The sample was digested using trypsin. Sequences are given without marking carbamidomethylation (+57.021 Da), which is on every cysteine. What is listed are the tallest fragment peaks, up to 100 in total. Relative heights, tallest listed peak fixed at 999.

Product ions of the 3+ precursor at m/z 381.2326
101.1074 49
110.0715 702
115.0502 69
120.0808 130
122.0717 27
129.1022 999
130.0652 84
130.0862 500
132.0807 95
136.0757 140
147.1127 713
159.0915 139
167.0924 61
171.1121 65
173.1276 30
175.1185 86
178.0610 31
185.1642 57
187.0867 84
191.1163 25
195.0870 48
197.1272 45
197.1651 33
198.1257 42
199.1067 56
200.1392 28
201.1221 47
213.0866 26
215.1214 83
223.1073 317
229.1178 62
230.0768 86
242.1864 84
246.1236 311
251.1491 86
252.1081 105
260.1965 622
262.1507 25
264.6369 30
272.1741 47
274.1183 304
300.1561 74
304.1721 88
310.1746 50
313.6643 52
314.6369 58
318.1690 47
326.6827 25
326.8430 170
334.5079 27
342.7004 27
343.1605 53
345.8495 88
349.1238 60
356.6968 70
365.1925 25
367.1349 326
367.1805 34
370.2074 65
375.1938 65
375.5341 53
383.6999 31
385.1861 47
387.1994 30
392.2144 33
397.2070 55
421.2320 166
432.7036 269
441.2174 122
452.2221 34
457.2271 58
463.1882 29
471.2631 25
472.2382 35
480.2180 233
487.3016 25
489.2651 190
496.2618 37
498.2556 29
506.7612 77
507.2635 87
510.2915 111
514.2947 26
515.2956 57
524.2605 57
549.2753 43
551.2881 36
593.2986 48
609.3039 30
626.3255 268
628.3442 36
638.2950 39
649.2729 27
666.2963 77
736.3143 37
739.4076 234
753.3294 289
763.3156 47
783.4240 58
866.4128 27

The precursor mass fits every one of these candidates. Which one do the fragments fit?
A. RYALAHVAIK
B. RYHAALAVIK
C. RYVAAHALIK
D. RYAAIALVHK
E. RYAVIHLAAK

RYHAALAVIK, labeled B. The matched b and y ions number 3 for A, 9 for B, 2 for C, 1 for D and 1 for E.

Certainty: 99%
What each peak is:
m/z 101.1074: Imm-K
m/z 110.0715: Imm-H
m/z 129.1022: y1-18
m/z 130.0862: y1-17
m/z 136.0757: Imm-Y
m/z 147.1127: y1
m/z 229.1178: b3^2
m/z 242.1864: y2-18
m/z 260.1965: y2
m/z 264.6369: b4^2
m/z 300.1561: b5^2
m/z 356.6968: b6^2
m/z 383.6999: b7-17^2
m/z 392.2144: b7^2
m/z 457.2271: b3
m/z 783.4240: b7
Further peaks fit a co-eluting peptide: KSWLHNDLK, charge 3, m/z 380.88; its peaks: y4 489.2651, b4 515.2956, y5 626.3255, y6 739.4076